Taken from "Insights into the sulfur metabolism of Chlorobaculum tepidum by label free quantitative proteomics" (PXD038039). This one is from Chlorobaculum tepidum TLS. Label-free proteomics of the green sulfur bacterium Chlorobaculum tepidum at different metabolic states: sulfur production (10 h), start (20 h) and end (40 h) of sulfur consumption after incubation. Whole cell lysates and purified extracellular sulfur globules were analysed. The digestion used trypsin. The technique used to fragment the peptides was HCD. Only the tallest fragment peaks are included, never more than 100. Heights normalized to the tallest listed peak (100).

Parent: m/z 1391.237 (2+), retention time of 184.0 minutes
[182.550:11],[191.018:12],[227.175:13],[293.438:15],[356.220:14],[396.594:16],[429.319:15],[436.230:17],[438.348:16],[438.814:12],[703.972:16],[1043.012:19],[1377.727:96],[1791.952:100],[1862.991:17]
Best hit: LLEVTEAYAPFGLPFGGQQITIFNR - high, 90%
PTMs: none | Calculated monoisotopic mass: 2780.4538 Da | Bonds covered: 6 of 24 | From protein: Methylenetetrahydrofolate dehydrogenase (mtd, Q8KEH0) | Location: 148-172 | Taxon: Chlorobaculum tepidum | Order not fixed by the main ion series: V4-Y8, P10-L13, P14-I22, F23-R25
Fragment assignments:
  1791.952 y16+
  1377.727 y12+
  1862.991 y17+
  436.230 y3+
  356.220 b3+
  227.175 b2+